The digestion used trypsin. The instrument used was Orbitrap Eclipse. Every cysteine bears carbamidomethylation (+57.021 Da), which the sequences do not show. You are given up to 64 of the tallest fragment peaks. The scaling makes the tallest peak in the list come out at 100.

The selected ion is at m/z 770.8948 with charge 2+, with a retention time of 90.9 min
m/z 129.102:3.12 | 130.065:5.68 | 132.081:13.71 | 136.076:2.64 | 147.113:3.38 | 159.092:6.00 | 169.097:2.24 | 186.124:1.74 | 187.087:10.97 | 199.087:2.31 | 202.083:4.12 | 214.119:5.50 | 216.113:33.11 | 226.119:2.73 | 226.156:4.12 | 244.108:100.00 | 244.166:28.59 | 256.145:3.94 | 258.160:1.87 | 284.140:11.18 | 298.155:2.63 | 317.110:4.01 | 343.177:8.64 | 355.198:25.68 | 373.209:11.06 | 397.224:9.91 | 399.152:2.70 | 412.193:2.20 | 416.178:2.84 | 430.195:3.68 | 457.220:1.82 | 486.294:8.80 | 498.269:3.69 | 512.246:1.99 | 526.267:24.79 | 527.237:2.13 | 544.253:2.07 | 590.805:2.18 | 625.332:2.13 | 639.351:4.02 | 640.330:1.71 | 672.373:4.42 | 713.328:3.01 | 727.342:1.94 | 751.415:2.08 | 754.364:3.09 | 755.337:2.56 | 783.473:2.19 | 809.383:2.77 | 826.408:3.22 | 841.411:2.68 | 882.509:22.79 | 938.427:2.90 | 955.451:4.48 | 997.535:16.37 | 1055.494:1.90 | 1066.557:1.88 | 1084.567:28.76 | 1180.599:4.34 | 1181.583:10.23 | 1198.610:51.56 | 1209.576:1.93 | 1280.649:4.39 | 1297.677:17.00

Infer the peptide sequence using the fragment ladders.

Precursor (2+) at m/z 770.8948: neutral mass 1539.775 Da.

We read the y series from the C-terminus, starting from water plus a proton (19.018):
y1 147.113: +128.095 = K
y2 244.166: +97.053 = P
y3 373.209: +129.043 = E
y4 486.294: +113.085 = L/I
y5 672.373: +186.079 = W
y7 882.509: +210.136 = tentatively L/I + P, order unknown
y8 997.535: +115.026 = D
y9 1084.567: +87.032 = S
y10 1198.610: +114.043 = N
y11 1297.677: +99.067 = V
Interval from the last y ion to the full peptide (MH+): 243.11 = tentatively D + K, or D + Q, or E + N, or G + W, order unknown

b series from the N-terminal end, starting value H+ (1.007):
b2 244.108: +243.101 = tentatively D + Q, or E + N, or G + W, order unknown
b3 343.177: +99.069 = V
b4 457.220: +114.043 = N
b5 544.253: +87.033 = S
b 1055.494: +511.241 = unidentified residues

Partial sequence: <243.101>VNSD<210.136>WLEPK. Mass does not tell L from I, so L stands for either.

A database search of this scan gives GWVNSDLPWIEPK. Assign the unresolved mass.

- GW: calculated 243.101, observed 243.101
- LP: calculated 210.137, observed 210.136
Its calculated mass is 1539.772 Da, and the precursor gives 1539.775.

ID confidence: confident
Identified fragments: y1-H2O at 129.102; y1 at 147.113; imm. W at 159.092; int. VN-CO at 186.124; int. NS at 202.083; int. VN at 214.119; a2 at 216.113; y2-H2O at 226.156; b2 at 244.108; y2 at 244.166; int. PW-CO at 256.145; int. PW at 284.140; int. NSD at 317.110; b3 at 343.177; y3-H2O at 355.198; y3 at 373.209; int. LPW at 397.224; int. VNSD at 416.178; int. NSDL at 430.195; b4 at 457.220; y4 at 486.294; int. PWIE at 526.267; b5 at 544.253; y10-H2O++ at 590.805; y5 at 672.373; y6-H2O at 751.415; b7-NH3 at 755.337; y7 at 882.509; y8 at 997.535; b9 at 1055.494; y9-H2O at 1066.557; y9 at 1084.567; y10-H2O at 1180.599; y10-NH3 at 1181.583; y10 at 1198.610; y11-NH3 at 1280.649; y11 at 1297.677